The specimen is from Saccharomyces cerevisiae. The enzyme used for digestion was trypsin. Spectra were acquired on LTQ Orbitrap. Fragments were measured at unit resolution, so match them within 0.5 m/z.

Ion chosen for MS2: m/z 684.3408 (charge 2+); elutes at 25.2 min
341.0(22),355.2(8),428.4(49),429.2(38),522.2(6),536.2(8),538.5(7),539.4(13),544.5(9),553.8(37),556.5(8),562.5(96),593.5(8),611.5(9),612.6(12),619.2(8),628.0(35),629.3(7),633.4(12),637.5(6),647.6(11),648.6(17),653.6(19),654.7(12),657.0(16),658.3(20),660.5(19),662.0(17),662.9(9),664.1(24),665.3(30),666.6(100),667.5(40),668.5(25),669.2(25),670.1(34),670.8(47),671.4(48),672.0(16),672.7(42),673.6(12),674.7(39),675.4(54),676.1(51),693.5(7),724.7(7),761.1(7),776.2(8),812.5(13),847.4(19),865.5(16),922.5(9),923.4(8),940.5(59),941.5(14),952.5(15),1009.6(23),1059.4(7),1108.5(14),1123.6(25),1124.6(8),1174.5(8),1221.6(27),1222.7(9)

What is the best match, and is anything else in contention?
IMNGSGDHQPALK
Posterior probability: 99%

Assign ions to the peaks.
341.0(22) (?),355.2(8) (?),428.4(49) (y4),429.2(38) (?),522.2(6) (?),536.2(8) (?),538.5(7) (y5-H2O),539.4(13) (y5-NH3),544.5(9) (?),553.8(37) (?),556.5(8) (y5),562.5(96) (y11^2+),593.5(8) (?),611.5(9) (b12^2+),612.6(12) (?),619.2(8) (?),628.0(35) (y12^2+),629.3(7) (?),633.4(12) (?),637.5(6) (?),647.6(11) (?),648.6(17) (?),653.6(19) (?),654.7(12) (?),657.0(16) (?),658.3(20) (b7-NH3),660.5(19) (?),662.0(17) (?),662.9(9) (?),664.1(24) (?),665.3(30) (?),666.6(100) (?),667.5(40) (?),668.5(25) (?),669.2(25) (?),670.1(34) (?),670.8(47) (?),671.4(48) (?),672.0(16) (?),672.7(42) (?),673.6(12) (?),674.7(39) (?),675.4(54) (parent-H2O^2+),676.1(51) (?),693.5(7) (y6),724.7(7) (?),761.1(7) (?),776.2(8) (?),812.5(13) (b8),847.4(19) (?),865.5(16) (y8),922.5(9) (b9-H2O),923.4(8) (?),940.5(59) (b9),941.5(14) (b9 isotope),952.5(15) (y9),1009.6(23) (y10),1059.4(7) (?),1108.5(14) (b11),1123.6(25) (y11),1124.6(8) (y11 isotope),1174.5(8) (?),1221.6(27) (b12),1222.7(9) (b12 isotope)